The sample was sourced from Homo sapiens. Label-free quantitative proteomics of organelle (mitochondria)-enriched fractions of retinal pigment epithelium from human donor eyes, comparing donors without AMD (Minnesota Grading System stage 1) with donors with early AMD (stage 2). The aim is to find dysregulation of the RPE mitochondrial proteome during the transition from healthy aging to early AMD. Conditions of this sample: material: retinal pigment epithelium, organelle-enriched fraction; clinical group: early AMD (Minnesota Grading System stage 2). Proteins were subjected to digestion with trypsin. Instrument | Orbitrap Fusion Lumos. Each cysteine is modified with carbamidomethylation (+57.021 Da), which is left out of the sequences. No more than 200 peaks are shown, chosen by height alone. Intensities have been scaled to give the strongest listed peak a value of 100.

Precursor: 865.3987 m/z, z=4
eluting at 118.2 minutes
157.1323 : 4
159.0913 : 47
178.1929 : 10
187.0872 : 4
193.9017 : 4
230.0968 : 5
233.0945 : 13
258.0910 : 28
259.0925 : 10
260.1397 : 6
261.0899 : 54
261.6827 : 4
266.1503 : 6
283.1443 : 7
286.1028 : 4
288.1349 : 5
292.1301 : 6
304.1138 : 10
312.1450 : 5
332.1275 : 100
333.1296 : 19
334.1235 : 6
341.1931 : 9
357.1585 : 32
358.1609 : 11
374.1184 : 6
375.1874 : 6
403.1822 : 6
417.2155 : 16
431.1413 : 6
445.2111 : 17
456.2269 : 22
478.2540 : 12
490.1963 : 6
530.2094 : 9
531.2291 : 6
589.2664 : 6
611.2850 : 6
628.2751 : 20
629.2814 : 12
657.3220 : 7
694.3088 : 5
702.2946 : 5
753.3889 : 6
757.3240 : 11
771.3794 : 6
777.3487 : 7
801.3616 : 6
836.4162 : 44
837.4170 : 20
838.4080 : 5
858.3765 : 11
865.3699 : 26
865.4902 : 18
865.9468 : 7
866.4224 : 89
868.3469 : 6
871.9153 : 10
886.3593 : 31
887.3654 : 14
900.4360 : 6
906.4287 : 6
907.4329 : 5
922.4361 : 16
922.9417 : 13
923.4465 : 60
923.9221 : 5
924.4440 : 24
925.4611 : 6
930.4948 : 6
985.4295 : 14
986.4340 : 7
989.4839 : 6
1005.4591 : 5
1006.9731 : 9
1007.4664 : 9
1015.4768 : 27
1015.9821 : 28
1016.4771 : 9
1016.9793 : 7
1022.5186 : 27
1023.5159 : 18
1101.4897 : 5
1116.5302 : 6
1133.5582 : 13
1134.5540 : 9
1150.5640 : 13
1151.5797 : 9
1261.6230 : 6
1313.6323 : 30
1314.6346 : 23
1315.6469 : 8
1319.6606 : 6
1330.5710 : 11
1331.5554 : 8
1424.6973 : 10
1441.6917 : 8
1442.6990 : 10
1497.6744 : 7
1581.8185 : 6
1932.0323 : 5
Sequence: MEAIPCVVGDEEVWTSDVQYQVSPFNHGHK 0.99
Molecular formula: C152H224N40O49S2
Monoisotopic mass: 3457.5707 Da
Mass error: -1.5 ppm
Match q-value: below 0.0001
Species: Homo sapiens
Neutral mass: 3457.566 Da
Order not fixed by the main ion series: M1-E2, P5-C6, G9-E12, S16-V18, P24-N26, G28-K30
Marked peaks:
  332.1275 b3+
  923.4465 y8+
  261.0899 b2+
  159.0913 imm(W)
  836.4162 y7+
  357.1585 int(PCV)
  1313.6323 y11+
  1015.9821 y17++ iso1
  258.0910 int(PC)
  1015.4768 y17++
  1022.5186 y9+
  924.4440 y8+ iso1
  1314.6346 y11+ iso1
  456.2269 int(PCVV)
  628.2751 int(PCVVGD)
  837.4170 y7+ iso1
  333.1296 b3+ iso1
  1023.5159 y9+ iso1
  445.2111 b4+
  417.2155 a4+
  922.4361 y16++
  233.0945 a2+
  1150.5640 y10+
  922.9417 y16++ iso1
  629.2814 int(PCVVGD) iso1
  478.2540 y4+
  358.1609 int(EEV)
  1330.5710 b12+
  1442.6990 y12+ iso1
  259.0925 int(EE)
  304.1138 int(TSD)
  871.9153 y15++
  1016.4771 y17++ iso2
  1006.9731 y17-NH3++
  341.1931 y3+
  1007.4664 y17-NH3++ iso1
  1315.6469 y11+ iso2
  1441.6917 y12+
  657.3220 y11++
  1016.9793 y17++ iso3
  431.1413 int(GDEE)
  292.1301 int(QY)
  403.1822 int(TSDV)
  801.3616 b7+
  374.1184 int(DEE)
  900.4360 b8+
  490.1963 int(WTSD)
  906.4287 y8-NH3+
  1005.4591 y26+++
  702.2946 b6+
  907.4329 y8-NH3+ iso1
  230.0968 int(PC-CO)
  288.1349 y5-NH3++
  286.1028 int(TSD-H2O)